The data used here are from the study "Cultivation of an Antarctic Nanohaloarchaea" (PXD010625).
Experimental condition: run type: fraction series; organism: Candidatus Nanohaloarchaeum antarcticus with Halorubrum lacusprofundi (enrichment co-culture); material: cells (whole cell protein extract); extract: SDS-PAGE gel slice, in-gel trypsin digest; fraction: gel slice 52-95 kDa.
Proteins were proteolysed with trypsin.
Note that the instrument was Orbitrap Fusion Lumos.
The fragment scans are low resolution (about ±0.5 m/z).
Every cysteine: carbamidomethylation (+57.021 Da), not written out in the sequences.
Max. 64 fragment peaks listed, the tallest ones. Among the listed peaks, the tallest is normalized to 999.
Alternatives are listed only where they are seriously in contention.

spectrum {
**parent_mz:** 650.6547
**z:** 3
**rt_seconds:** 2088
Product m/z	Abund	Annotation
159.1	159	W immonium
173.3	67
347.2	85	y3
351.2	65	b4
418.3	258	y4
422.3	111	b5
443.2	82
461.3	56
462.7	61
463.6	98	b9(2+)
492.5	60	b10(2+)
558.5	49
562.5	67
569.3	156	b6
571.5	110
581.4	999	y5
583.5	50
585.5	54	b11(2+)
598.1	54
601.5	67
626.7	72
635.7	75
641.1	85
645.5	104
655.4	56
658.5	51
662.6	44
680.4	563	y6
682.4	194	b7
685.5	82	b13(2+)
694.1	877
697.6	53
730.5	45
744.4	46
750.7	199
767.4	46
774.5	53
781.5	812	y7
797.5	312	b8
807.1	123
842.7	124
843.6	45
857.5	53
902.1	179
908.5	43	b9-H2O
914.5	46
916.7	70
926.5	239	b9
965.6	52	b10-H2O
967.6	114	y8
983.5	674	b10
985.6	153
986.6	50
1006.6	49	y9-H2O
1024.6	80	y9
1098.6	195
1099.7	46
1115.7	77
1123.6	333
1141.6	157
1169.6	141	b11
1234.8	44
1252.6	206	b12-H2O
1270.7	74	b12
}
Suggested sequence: AAAHAFLDEGWTVYATAR, 99%
Chemical formula: C89H128N24O26
Monoisotopic mass: 1948.9432 Da
Share of listed intensity explained: 58%
Cleavages seen: 12 of 17
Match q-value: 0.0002
Measured neutral mass: 1948.942 Da
Order not fixed by the main ion series: A1-H4, T16-R18